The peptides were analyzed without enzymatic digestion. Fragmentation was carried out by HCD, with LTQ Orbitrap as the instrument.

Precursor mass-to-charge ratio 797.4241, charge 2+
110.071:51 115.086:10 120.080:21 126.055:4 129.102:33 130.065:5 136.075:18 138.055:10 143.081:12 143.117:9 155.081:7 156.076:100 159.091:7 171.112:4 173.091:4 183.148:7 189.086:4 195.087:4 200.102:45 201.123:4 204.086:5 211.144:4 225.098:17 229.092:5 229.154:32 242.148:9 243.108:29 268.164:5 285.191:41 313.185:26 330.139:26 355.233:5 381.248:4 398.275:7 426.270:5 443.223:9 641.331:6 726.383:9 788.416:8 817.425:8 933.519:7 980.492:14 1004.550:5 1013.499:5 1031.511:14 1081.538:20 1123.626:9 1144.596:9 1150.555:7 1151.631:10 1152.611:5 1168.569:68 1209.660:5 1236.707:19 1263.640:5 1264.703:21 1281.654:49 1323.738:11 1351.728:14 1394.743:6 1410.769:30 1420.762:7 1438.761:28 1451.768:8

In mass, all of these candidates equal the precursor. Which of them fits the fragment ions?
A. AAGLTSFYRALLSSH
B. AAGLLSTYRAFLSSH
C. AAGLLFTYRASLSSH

AAGLLSTYRAFLSSH, candidate B.

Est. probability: 0.99
Marked peaks: 156.076 y1, 1168.569 y10, 110.071 Imm-H, 1281.654 y11, 200.102 b3, 285.191 a4, 1410.769 a14, 243.108 y2, 1438.761 b14, 313.185 b4, 330.139 y3, 1264.703 b12, 120.080 Imm-F, 1081.538 y9, 1236.707 a12, 136.075 Imm-Y, 225.098 y2-18, 1351.728 b13, 980.492 y8, 143.081 b2, 1323.738 a13, 115.086 a2, 726.383 y13^2, 242.148 AGL internal, 443.223 y4, 143.117 GL-28 internal, 817.425 y7, 1451.768 y13, 788.416 prec-18^2, 398.275 a5, 1420.762 b14-18, 933.519 b9, 1150.555 y10-18, 641.331 y11^2, 1394.743 y12, 355.233 AGLL internal, 1263.640 y11-18, 1004.550 b10, 426.270 b5, 171.112 GL internal, 189.086 ST internal, 201.123 LS internal